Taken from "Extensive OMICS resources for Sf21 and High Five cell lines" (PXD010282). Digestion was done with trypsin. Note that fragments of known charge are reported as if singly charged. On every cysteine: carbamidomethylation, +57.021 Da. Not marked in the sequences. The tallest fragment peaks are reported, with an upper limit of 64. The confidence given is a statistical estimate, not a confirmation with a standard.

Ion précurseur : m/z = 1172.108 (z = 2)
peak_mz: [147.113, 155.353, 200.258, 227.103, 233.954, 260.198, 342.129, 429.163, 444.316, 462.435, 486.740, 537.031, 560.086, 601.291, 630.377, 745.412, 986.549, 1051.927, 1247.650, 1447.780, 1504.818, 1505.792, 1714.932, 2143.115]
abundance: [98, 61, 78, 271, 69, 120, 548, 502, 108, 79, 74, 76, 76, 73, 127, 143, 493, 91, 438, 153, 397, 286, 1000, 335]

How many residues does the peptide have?
22 residues in total.

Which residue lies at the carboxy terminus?
K, that is, lysine.

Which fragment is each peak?
1714.932 -> y16, 342.129 -> int(PED), 429.163 -> int(SPED), 986.549 -> y9, 1247.650 -> y11, 1504.818 -> y14, 2143.115 -> y20, 227.103 -> int(PE), 1447.780 -> y13, 745.412 -> y7, 630.377 -> y6, 260.198 -> y2, 444.316 -> y4, 147.113 -> y1

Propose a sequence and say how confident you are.
LSPEDSPLGSLNFLQDADALLK
Confidence: very high, 99%

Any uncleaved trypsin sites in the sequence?
No missed sites.